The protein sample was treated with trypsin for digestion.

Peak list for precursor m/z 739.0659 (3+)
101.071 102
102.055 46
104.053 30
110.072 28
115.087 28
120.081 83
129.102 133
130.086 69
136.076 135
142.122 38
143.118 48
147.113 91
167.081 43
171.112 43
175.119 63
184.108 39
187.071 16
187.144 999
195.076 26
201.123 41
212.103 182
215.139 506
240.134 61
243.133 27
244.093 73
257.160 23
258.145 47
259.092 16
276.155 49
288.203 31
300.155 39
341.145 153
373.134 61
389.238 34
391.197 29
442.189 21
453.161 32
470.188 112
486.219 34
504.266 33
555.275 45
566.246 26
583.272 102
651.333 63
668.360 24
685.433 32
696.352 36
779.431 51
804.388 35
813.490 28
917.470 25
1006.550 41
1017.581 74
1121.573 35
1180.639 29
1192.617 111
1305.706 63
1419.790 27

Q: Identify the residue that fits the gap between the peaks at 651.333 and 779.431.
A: The residue matching the gap of 128.098 is lysine (K), residue mass 128.095.

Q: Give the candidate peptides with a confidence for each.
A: TILPNEELIADVQKFDIEK [near certain]

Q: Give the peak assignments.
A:
y1 +K: 147.113
y2 +E: 276.155
y3 +I: 389.238
y4 +D: 504.266
y5 +F: 651.333
y6 +K: 779.431
y8 +VQ: 1006.550
y9 +D: 1121.573
y10 +A: 1192.617
y11 +I: 1305.706
b2 +TI: 215.139
b6: 668.360
y1-18: 129.102
y1-17: 130.086
y2-18: 258.145
a2: 187.144
int. PN-28: 184.108
int. AD: 187.071
int. PN: 212.103
int. EL: 243.133
int. NE: 244.093
int. QK: 257.160
int. EE: 259.092
int. IAD: 300.155
int. PNE: 341.145
int. NEE: 373.134
int. KFD: 391.197
int. PNEE: 470.188
int. NEEL: 486.219
int. PNEEL: 583.272
int. PNEELI: 696.352
imm Q: 101.071
imm E: 102.055
imm F: 120.081